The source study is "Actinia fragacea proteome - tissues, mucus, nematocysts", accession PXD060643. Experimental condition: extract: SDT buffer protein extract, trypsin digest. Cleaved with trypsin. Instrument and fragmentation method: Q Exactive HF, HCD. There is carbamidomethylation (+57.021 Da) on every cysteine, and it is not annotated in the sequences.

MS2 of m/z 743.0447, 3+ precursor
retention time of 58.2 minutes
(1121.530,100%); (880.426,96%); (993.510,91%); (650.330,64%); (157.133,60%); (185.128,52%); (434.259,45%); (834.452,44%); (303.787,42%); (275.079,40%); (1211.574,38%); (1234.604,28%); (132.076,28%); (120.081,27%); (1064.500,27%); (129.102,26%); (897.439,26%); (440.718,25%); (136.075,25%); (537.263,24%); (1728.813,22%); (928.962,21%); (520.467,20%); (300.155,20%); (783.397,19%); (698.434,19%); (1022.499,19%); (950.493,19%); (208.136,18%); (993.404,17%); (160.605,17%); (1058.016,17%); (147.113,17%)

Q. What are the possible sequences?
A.
- IADAPHFQILGN[Deamidated]DAITDSTVK 95%

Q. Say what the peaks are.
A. imm F at 120.08 | y(1)-H2O at 129.10 | y(1) at 147.11 | a(2) at 157.13 | b(2) at 185.13 | b(3) at 300.16 | y(4) at 434.26 | b(8)^2 at 440.72 | y(6) at 650.33 | y(8) at 834.45 | b(8) at 880.43 | b(17)^2 at 897.44 | y(17)^2 at 928.96 | b(9) at 993.51 | y(10) at 1064.50 | y(11) at 1121.53 | y(12) at 1234.60

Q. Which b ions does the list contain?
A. b2, b3, b8, b9 and b17.

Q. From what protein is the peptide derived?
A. LOW QUALITY PROTEIN: scavenger receptor cysteine-rich domain superfamily protein-like (LOC116287676, A0A6P8H440, Actinia tenebrosa), residues 1176 to 1196 (other genes whose proteins hold it: 1).

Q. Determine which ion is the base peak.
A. m/z 1121.530: y(11), the last 11 residues (GNDAITDSTVK), charge 1+.